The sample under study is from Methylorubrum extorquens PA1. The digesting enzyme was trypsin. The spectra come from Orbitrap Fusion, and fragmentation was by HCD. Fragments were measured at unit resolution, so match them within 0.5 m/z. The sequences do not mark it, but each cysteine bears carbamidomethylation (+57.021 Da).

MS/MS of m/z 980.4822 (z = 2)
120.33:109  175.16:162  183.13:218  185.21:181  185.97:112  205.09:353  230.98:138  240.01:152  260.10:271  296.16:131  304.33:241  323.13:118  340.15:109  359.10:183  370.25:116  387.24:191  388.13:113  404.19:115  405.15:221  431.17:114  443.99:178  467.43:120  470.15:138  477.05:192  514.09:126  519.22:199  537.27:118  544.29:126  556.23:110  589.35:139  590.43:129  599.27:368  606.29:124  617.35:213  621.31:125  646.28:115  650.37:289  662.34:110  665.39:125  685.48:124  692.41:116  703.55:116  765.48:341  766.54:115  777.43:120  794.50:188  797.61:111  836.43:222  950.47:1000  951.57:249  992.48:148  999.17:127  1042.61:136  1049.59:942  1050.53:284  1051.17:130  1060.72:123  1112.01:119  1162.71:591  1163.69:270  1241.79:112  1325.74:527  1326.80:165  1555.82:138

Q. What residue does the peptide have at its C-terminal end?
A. Lysine, i.e. K.

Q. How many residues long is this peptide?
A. 17 residues long.

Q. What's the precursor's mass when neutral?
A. Mass (neutral) 1958.950 Da, computed as (m/z − 1.00728) × 2.

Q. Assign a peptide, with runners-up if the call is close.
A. FGVTTEYLVNADMMQIK
ID confidence: 0.99

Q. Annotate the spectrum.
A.
205.09	b2
260.10	y2
304.33	b3
370.25	y3-H2O
387.24	b4-H2O
405.15	b4
519.22	y4
617.35	b6-H2O
650.37	y5
765.48	y6
766.54	y6 isotope
836.43	y7
950.47	y8
951.57	y8 isotope
992.48	b9-H2O
1049.59	y9
1050.53	y9 isotope
1162.71	y10
1163.69	y10 isotope
1325.74	y11
1326.80	y11 isotope
1555.82	y13

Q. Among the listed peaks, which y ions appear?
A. y2, y4, y5, y6, y7, y8, y9, y10, y11 and y13.

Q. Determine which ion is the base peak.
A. The peak at m/z 950.47 is assigned to y8, which represents the last 8 residues (NADMMQIK), charge 1+.

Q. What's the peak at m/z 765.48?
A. The ion y6 accounts for m/z 765.48: the last 6 residues (DMMQIK), charge 1+.